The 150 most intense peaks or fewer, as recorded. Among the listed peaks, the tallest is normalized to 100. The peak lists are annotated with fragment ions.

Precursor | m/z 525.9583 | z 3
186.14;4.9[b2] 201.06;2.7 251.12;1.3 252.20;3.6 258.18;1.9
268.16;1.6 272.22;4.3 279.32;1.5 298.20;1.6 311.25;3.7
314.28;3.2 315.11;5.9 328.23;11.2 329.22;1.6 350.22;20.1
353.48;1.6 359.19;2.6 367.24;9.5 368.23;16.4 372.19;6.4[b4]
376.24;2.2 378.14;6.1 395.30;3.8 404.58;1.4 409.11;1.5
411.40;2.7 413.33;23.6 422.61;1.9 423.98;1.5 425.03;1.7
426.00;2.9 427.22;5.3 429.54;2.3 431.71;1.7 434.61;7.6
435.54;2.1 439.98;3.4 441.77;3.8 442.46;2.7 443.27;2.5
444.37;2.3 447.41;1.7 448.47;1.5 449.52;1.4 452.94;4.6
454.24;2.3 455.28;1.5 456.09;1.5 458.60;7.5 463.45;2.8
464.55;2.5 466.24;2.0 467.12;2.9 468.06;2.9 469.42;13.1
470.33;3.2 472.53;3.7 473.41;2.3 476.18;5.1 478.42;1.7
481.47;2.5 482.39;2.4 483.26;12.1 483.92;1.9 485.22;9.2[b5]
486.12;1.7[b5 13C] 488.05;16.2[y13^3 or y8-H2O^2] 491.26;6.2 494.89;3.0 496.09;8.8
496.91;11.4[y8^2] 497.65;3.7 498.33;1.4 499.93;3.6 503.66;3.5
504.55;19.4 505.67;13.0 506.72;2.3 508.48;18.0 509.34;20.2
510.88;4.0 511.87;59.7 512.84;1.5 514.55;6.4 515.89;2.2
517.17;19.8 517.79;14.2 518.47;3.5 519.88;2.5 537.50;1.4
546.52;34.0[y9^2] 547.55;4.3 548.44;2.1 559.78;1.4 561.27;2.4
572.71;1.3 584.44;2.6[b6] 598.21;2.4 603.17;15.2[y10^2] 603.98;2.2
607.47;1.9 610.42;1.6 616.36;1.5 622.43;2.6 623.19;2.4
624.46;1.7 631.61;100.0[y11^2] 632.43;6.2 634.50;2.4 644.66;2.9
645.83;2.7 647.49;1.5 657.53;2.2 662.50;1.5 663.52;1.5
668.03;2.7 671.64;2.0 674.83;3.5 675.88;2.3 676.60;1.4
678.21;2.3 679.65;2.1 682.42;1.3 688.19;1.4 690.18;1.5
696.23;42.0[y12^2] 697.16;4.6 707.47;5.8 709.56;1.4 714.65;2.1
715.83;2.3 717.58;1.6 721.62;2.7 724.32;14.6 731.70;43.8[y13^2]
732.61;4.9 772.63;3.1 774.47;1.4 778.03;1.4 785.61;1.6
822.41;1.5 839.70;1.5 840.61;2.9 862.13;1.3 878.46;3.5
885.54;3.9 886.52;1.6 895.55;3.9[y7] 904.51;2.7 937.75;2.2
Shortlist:
1. (carb)-AAEGIVPEHVLNRK | 0.85
2. something else | 0.15
PTMs: carbamylation on the N-terminus
Molecular formula: C68H114N22O21
Calculated mass: 1574.8529 Da
Share of listed intensity explained: 32%
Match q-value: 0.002
From protein: Asparagine synthetase [glutamine-hydrolyzing] 1 (asnB, P54420)
Protein positions: 530-543
Taxon: Bacillus subtilis
Observed mass: 1574.853 Da
Residues whose order the peaks leave open: E8-K14

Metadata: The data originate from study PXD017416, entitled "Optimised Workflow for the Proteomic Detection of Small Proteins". The sample under study is from Bacillus subtilis subsp. subtilis str. 168. Sample conditions: strain: 168 trp+; material: cells; extract: Lys-C digest; method: LTQ Orbitrap Elite, CID. The method of fragmentation was CID. The fragment scans are low resolution (about ±0.5 m/z).